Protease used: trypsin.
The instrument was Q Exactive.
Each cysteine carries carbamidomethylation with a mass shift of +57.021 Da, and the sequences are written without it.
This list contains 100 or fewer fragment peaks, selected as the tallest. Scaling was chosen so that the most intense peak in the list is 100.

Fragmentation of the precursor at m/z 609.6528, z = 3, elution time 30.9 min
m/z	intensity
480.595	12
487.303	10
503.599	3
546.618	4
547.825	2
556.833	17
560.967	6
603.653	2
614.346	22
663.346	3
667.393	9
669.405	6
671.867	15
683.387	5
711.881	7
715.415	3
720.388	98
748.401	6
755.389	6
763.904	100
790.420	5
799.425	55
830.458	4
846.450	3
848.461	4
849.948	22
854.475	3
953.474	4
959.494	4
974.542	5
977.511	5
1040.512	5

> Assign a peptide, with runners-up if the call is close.
GATASPDDQLRIDQLAR
Confidence: firm
Close rivals: n/a

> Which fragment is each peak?
487.303 -> y(4), 715.415 -> y(6), 556.833 -> y(9)(2+), 614.346 -> y(10)(2+), 671.867 -> y(11)(2+), 720.388 -> y(12)(2+), 763.904 -> y(13)(2+), 799.425 -> y(14)(2+), 849.948 -> y(15)(2+), 547.825 -> y(9)-18(2+), 663.346 -> y(11)-17(2+), 711.881 -> y(12)-17(2+), 755.389 -> y(13)-17(2+), 790.420 -> y(14)-18(2+), 603.653 -> precursor-18(3+)

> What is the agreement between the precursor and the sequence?
Using the theoretical m/z of 609.6500, one obtains an error of +4.6 ppm.

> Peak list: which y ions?
y4, y6, y9, y10, y11, y12, y13, y14 and y15.